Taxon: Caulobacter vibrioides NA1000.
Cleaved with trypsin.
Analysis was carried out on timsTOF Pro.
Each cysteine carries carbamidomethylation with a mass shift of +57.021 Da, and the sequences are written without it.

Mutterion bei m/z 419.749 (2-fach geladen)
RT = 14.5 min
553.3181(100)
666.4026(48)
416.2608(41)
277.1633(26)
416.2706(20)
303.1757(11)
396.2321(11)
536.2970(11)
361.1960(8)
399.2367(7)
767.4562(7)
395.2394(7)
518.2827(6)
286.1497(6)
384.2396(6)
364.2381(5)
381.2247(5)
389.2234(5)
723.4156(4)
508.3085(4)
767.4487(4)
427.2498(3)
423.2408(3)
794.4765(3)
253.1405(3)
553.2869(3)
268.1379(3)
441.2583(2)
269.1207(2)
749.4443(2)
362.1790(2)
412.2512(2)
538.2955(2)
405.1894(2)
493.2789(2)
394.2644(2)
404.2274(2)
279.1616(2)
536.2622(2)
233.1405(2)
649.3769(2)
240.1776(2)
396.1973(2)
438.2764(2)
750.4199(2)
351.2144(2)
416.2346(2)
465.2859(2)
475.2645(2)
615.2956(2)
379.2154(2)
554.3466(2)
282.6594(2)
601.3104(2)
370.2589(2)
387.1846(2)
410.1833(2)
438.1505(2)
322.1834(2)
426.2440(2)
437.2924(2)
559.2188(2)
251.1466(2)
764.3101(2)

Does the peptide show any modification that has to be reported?
No modification to report.

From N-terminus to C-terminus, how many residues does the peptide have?
Number of residues: 7.

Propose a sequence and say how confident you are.
ATLHLQR (99%)

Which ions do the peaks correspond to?
ion	m/z
y4++	277.1633
y2-NH3	286.1497
y2	303.1757
y3-NH3	399.2367
y3	416.2608
y4-NH3	536.2970
y4	553.3181
y5-NH3	649.3769
y5	666.4026
y6-H2O	749.4443
y6-NH3	750.4199
y6	767.4487

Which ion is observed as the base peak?
The peak at m/z 553.3181 comes from y4, that is, the last 4 residues (HLQR), charge 1+.

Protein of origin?
CelR-family transcriptional regulator (CCNA_02367, A0A0H3CA99), residues 202 to 208.

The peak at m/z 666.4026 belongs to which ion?
m/z 666.4026: y5, the last 5 residues (LHLQR), charge 1+.